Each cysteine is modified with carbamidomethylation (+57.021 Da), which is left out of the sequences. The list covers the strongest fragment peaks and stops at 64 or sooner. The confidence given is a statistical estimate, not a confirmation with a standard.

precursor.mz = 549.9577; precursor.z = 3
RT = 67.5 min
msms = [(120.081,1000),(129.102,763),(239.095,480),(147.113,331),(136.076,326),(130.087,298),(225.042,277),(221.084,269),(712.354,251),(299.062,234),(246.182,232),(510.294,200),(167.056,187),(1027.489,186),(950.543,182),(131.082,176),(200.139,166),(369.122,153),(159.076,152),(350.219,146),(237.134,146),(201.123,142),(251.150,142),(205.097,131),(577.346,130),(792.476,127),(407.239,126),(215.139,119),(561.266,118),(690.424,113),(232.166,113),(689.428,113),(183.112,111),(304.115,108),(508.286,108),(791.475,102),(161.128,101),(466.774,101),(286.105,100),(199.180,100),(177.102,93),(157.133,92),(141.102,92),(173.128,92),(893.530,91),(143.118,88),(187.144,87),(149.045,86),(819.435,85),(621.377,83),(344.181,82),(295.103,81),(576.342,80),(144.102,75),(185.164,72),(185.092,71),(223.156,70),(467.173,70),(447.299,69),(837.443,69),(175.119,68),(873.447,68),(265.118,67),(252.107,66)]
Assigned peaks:
147.113	y1
246.182	y2
510.294	y4
712.354	y6
1027.489	y9
159.076	b2
508.286	b5
621.377	b6
837.443	b8
129.102	y1-18
130.087	y1-17
819.435	b8-18
131.082	a2
286.105	internal SDT-18
304.115	internal SDT
350.219	internal LVH
407.239	internal GLVH
136.076	Y immonium
Proposed peptide: TGLVHISEVSDTYVK
Certainty: 0.99
Calculated monoisotopic mass: 1646.8516 Da
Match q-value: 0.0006
Observed mass: 1646.851 Da

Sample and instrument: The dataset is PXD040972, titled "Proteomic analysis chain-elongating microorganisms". Digestion protease: trypsin. Mass spectrometer Q Exactive, fragmentation HCD.